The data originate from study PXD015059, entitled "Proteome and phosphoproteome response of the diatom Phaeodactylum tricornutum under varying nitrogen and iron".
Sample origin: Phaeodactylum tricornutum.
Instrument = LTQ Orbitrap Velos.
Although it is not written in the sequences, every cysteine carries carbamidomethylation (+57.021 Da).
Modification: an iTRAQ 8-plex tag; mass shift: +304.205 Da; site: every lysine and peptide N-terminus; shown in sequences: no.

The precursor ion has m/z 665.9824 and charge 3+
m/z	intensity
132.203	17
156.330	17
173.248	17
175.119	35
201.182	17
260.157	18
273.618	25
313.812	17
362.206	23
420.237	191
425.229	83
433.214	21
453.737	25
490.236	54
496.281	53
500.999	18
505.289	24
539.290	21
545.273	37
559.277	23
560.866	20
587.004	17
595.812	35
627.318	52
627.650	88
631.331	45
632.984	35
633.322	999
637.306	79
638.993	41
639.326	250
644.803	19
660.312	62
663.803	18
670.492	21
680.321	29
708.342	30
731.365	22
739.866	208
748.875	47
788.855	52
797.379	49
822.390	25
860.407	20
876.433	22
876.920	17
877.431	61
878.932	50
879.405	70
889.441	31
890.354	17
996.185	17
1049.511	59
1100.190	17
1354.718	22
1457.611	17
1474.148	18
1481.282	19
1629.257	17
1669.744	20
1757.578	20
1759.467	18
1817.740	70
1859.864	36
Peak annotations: 175.119 (y1) | 433.214 (y4) | 490.236 (y5) | 637.306 (y6) | 708.342 (y7) | 822.390 (y8) | 879.405 (y9) | 1049.511 (y11) | 788.855 (y15++) | 420.237 (b1) | 362.206 (b3++) | 644.803 (b9++) | 680.321 (b10++) | 739.866 (y15-H3PO4++) | 425.229 (b5-H3PO4++) | 453.737 (b6-H3PO4++) | 595.812 (b9-H3PO4++) | 631.331 (b10-H3PO4++) | 633.322 (parent-H3PO4+++) | 660.312 (parent-NH3+++)
Top hit: DFRGS[Phospho]GIGNAFGGSNR (confident, 99%)
Modified residues: phosphorylation on S5
Calculated mass: 1994.9267 Da
Mass error: -0.6 ppm
Residues the ladder does not order: F2-R3, G4-S5, G6-I7, G13-N15